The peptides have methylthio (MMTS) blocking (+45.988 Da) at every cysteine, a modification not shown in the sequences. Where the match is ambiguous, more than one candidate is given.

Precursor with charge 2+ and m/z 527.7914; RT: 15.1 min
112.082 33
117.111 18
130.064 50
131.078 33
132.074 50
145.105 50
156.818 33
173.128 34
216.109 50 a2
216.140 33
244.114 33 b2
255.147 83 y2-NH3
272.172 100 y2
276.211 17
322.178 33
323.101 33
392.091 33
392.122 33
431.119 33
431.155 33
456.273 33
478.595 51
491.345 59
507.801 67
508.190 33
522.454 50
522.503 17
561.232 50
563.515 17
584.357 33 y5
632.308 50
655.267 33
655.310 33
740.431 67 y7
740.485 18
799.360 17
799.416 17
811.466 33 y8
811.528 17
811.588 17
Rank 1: GWAGVQAIPR (good, 90%)
Modifications: none | Molecular formula: C48H75N15O12 | Theoretical neutral mass: 1053.5720 Da | Bond coverage: 4 of 9 | Neutral mass: 1053.568 Da

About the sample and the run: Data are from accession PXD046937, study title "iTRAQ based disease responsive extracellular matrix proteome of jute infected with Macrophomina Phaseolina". Species: Corchorus olitorius. Sample details: run type: fraction series; material: seedling extracellular matrix; extract: CaCl2-extracted cell wall proteins; itraq mix: uninfected control (114), Macrophomina phaseolina infected 24 h (115), 48 h (116), 96 h (117); fraction: SCX fraction 8. The protease here was trypsin. The peptides were measured on TripleTOF 6600.